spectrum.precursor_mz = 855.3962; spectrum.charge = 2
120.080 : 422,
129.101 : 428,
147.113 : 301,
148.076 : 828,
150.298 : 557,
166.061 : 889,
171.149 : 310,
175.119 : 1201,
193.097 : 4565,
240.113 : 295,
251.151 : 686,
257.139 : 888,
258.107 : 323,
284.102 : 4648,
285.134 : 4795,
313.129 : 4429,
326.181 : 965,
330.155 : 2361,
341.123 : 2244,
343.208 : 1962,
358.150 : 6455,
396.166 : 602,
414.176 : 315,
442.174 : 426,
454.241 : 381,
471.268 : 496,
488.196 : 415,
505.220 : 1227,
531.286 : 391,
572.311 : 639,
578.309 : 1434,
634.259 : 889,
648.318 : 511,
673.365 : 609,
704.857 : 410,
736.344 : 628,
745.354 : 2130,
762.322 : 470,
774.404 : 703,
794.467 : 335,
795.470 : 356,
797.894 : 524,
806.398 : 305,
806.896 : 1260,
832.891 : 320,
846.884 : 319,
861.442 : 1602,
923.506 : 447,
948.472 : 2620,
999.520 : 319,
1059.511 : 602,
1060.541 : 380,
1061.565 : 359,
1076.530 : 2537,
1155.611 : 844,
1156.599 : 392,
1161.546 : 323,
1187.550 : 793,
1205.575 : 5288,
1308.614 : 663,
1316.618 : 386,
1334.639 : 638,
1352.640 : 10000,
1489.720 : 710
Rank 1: (+57.02)-YHFEQSSTTTQPAR
Confidence: high
Modifications: carbamidomethylation on the N-terminus
Elemental formula: C73H108N22O26
Monoisotopic mass: 1708.7805 Da
Precursor error: -1.6 ppm
Matched intensity: 67%
From protein: Cytochrome bd-I ubiquinol oxidase subunit 1 (cydA, P0ABJ9)
Location: 509-522
Species: Escherichia coli
Order not shown by the fragments: P12-A13
Peaks accounted for: 120.080 F immonium | 175.119 y(1) | 193.097 a(1) | 257.139 internal-HF-CO | 258.107 internal-EQ | 285.134 internal-HF | 326.181 y(3)-NH3 | 330.155 a(2) | 343.208 y(3) | 358.150 b(2) | 396.166 internal-HFE-H2O | 414.176 internal-HFE | 454.241 y(4)-NH3 | 471.268 y(4) | 505.220 b(3) | 572.311 y(5) | 634.259 b(4) | 673.365 y(6) | 736.344 y(13)-H2O++ | 745.354 y(13)++ | 762.322 b(5) | 774.404 y(7) | 846.884 precursor-NH3++ | 861.442 y(8) | 948.472 y(9) | 1059.511 y(10)-NH3 | 1076.530 y(10) | 1205.575 y(11) | 1334.639 y(12)-H2O | 1352.640 y(12)

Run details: The sample was obtained from Escherichia coli. The digestion used trypsin. These are HCD spectra acquired on Q Exactive.